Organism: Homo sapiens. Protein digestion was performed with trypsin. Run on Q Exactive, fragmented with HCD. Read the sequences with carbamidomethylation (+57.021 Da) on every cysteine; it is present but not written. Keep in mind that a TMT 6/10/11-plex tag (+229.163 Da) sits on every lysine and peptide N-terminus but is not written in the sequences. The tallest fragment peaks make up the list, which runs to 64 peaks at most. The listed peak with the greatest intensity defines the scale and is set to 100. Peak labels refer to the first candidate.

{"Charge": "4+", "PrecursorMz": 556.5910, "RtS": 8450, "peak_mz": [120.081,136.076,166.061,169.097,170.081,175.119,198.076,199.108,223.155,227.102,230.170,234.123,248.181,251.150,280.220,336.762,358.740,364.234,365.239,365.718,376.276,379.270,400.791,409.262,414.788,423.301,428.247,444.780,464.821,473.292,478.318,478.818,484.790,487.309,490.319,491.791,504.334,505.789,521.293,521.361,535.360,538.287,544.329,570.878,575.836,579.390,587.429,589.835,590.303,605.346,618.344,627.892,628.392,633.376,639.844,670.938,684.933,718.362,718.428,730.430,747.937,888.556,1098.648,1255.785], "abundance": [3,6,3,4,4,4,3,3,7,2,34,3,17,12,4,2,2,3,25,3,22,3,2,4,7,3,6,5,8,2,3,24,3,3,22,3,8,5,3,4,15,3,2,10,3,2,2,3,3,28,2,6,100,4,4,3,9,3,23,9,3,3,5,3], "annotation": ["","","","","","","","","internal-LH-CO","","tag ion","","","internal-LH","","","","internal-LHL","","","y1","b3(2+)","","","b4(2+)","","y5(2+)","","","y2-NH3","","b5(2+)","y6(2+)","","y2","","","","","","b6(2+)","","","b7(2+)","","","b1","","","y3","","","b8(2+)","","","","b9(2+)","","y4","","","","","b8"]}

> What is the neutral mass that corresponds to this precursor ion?
M = (m/z − 1.00728) × 4 = 2222.335 Da.

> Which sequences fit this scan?
KLGAQLADLHLDNK
Assignment confidence: 99%

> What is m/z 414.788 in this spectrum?
That's b4(2+) at m/z 414.788, in other words the first 4 residues (KLGA), charge 2+.

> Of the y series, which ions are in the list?
y1, y2, y3, y4, y5 and y6.

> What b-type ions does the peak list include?
b1, b3, b4, b5, b6, b7, b8 and b9.

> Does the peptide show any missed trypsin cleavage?
Yes, 1: after K1.